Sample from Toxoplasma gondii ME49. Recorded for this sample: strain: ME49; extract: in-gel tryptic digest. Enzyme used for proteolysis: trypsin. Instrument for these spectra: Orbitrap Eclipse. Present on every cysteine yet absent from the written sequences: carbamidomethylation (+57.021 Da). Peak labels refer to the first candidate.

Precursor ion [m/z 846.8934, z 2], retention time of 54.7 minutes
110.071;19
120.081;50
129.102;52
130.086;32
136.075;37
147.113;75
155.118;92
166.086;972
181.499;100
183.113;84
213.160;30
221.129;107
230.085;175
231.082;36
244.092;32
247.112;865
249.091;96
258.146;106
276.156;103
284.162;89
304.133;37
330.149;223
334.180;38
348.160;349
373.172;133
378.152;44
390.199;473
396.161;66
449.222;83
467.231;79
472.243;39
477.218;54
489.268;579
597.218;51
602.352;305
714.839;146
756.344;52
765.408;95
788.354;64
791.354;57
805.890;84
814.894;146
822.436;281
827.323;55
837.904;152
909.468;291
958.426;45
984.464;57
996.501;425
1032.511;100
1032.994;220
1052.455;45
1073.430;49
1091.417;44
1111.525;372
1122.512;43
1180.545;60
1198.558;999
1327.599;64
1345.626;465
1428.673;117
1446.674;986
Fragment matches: y1+ +K (147.113), y2+ +E (276.156), y3+ +N (390.199), y4+ +V (489.268), y5+ +I (602.352), y6+ +Y (765.408), y7+ +G (822.436), y8+ +S (909.468), y9+ +S (996.501), y10+ +D (1111.525), y11+ +S (1198.558), y12+ +F (1345.626), y13+ +T (1446.674), b2+ +VM[+15.9949] (247.112), b3+ +T (348.160), y1-H2O+ (129.102), y1-NH3+ (130.086), y2-H2O+ (258.146), y3-NH3+ (373.172), y4-NH3+ (472.243), y11-H2O+ (1180.545), y13-H2O+ (1428.673), y13-H2O++ (714.839), y14-H2O++ (788.354), b2-CH4SO+ (183.113), b3-CH4SO+ (284.162), b3-H2O+ (330.149), b4-H2O+ (477.218), b10-H2O+ (1073.430), prec-CH4SO++ (814.894), int IV (213.160), int M[+15.9949]T-H2O (231.082), int NE (244.092), int M[+15.9949]T (249.091), int M[+15.9949]TF (396.161), immonium F (120.081), immonium Y (136.075)
Peptide call: VM[+15.9949]TFSDSSGYIVNEK
P(correct): 0.99
Modified residues: oxidation on M2; Precursor mass error: +0.6 ppm; Matched intensity: 75%; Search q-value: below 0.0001; Protein match: glutamate dehydrogenase (NADP(+)) (TGME49_293180, A0A125YZM4); Residues whose order the peaks leave open: V1-M2